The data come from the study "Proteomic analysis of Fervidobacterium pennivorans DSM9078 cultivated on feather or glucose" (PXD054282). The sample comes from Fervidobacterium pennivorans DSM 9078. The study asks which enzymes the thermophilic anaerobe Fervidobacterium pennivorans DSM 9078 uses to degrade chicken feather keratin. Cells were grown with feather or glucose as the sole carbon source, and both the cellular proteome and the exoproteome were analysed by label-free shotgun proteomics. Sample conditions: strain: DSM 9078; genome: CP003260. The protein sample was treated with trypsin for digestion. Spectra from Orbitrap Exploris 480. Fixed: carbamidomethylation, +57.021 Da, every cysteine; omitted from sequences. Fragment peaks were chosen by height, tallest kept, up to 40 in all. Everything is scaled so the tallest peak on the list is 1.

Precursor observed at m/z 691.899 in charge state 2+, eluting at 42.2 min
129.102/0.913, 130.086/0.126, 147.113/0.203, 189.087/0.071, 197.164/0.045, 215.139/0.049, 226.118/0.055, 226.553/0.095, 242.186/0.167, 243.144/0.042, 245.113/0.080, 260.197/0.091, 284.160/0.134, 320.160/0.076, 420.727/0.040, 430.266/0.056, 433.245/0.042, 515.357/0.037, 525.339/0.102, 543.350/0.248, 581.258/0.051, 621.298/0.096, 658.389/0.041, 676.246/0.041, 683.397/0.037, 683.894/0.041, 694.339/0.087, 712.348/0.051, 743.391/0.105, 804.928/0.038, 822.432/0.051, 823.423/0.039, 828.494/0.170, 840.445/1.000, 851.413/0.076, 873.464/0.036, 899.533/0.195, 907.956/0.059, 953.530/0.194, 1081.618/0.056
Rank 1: STLKLPPEEQLK
Estimated confidence: very strong
Other candidates: none
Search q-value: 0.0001
Protein's organism: Fervidobacterium pennivorans
Measured neutral mass: 1381.783 Da
Order taken from the database: S1-T2, P7-Q10
Peak annotations: 147.113 = y1, 260.197 = y2, 743.391 = y6, 840.445 = y7, 420.727 = y7^2, 953.530 = y8, 1081.618 = y9, 189.087 = b2, 430.266 = b4, 543.350 = b5, 129.102 = y1-H2O, 130.086 = y1-NH3, 242.186 = y2-H2O, 822.432 = y7-H2O, 823.423 = y7-NH3, 284.160 = b3-H2O, 525.339 = b5-H2O, 515.357 = a5, 215.139 = internal TL, 581.258 = internal PPEEQ, 694.339 = internal PPEEQL